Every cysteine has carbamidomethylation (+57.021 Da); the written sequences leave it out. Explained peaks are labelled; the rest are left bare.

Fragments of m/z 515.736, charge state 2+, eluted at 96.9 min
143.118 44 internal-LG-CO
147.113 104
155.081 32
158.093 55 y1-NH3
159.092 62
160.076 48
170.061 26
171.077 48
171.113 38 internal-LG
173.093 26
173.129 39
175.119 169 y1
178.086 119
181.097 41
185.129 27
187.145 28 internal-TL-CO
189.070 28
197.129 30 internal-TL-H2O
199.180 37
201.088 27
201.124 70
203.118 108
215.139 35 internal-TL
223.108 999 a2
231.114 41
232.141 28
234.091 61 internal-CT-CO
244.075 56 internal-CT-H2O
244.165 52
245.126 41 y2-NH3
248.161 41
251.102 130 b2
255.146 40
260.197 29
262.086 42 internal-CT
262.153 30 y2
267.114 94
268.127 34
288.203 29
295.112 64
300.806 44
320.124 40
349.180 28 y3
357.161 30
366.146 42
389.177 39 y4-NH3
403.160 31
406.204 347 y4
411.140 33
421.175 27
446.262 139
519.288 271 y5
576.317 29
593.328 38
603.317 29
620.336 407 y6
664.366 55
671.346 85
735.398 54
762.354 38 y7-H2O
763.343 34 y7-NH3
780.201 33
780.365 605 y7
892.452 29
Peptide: SYCTLGSSR
Confidence: 99%
Mods: only the fixed ones
Calculated mass: 1029.4549 Da
Explained intensity: 63%
Bonds covered: 7 of 8
Source protein: 3-alpha-hydroxysteroid dehydrogenase (Akr1c9, P23457)
Species: Rattus norvegicus
Neutral mass: 1029.457 Da
Termini: one end was not made by the enzyme

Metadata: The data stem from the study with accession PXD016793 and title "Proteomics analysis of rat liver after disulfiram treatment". Source organism: Rattus norvegicus. Recorded for this sample: strain: Sprague-Dawley; material: liver; treatment: disulfiram; dose: 100 mg/kg body weight; medium: standard diet; time: 12 weeks. Enzyme: trypsin. The instrument was Q Exactive, and the fragmentation method was HCD.